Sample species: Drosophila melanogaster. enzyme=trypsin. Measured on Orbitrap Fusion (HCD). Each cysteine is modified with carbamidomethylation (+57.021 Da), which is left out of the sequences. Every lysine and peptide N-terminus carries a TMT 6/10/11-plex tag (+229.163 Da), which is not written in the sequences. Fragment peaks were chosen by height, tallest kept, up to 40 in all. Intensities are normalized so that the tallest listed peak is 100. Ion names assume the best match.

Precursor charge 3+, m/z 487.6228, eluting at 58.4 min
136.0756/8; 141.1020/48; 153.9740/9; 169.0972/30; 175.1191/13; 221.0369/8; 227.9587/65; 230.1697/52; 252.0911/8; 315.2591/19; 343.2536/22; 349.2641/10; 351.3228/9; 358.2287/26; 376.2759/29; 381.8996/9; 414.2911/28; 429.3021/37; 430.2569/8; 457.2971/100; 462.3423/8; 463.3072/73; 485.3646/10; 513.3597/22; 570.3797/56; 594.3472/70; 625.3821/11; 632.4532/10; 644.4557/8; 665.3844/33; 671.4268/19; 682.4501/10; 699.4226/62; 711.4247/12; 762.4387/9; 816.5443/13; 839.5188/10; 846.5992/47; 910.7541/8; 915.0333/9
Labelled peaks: y(1) +K at 376.2759, y(2) +S at 463.3072, y(3) +M at 594.3472, y(4) +A at 665.3844, y(5) +P at 762.4387, b(2) +AG at 358.2287, b(3) +V at 457.2971, b(4) +L at 570.3797, b(5) +E at 699.4226, a(3) at 429.3021, a(5) at 671.4268, int(PA-CO) at 141.1020, int(PA) at 169.0972, cleaved tag at 230.1697
Proposed peptide: AGVLEPAMSK
Confidence in the match: 0.99
Mass error: -0.6 ppm; Bond coverage: 8 of 9; Stretches of unproven order: A1-G2